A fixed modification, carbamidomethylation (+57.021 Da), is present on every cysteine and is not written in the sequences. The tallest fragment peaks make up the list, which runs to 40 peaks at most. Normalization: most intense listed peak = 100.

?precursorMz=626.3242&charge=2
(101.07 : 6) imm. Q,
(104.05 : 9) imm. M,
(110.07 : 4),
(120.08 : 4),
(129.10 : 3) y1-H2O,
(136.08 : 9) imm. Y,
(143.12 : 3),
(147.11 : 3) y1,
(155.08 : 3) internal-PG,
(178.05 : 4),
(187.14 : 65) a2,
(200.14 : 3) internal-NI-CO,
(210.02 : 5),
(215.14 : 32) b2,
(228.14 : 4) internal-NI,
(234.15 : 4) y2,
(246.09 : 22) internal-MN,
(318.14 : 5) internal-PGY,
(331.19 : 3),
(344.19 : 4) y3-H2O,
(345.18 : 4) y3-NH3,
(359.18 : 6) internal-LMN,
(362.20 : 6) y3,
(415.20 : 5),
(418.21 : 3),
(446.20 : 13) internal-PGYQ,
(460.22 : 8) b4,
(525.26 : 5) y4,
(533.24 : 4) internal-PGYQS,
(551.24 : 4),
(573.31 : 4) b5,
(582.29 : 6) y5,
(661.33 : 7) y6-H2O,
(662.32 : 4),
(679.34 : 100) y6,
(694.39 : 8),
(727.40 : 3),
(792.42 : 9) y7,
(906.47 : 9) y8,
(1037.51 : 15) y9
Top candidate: TLMNIPGYQSK [0.99]
PTMs: none
Error: +0.7 ppm
Explained intensity: 88%
Backbone bonds with an ion: 9 of 10
Order taken from the database: T1-L2

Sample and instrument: Cleavage enzyme: trypsin. The spectra come from Q Exactive, and fragmentation was by HCD.